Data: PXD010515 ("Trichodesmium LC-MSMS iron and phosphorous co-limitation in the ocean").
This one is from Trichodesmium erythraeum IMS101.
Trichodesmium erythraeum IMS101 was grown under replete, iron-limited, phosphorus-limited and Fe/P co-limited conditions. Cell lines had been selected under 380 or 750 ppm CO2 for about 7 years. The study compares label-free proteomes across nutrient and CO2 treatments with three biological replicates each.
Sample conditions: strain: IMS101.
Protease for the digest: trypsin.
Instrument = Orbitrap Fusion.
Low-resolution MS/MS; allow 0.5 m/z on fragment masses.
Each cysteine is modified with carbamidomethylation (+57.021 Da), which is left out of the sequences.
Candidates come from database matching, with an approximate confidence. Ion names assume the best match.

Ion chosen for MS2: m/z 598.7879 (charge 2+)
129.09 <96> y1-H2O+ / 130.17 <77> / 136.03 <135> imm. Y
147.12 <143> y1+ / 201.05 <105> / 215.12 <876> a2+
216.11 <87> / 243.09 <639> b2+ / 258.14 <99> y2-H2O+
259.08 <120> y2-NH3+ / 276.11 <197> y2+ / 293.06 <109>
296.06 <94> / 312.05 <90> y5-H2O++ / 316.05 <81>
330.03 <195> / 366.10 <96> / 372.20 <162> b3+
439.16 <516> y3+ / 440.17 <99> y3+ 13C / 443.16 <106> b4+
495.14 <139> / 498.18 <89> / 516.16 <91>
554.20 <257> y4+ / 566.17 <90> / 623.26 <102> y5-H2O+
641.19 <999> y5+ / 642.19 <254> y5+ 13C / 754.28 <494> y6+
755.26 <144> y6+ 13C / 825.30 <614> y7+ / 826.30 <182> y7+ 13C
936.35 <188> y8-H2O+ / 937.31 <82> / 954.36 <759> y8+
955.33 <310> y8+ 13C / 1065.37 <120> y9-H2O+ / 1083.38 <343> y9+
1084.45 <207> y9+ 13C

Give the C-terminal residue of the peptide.
Lysine, i.e. K.

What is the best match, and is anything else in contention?
IEEAISDYEK
Certainty: very strong

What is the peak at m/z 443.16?
That peak, m/z 443.16, is b4+: the first 4 residues (IEEA), charge 1+.

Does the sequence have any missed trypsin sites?
Missed sites: 0.

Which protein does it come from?
TPR repeat (Tery_1009, Q117D8), residues 93 to 102.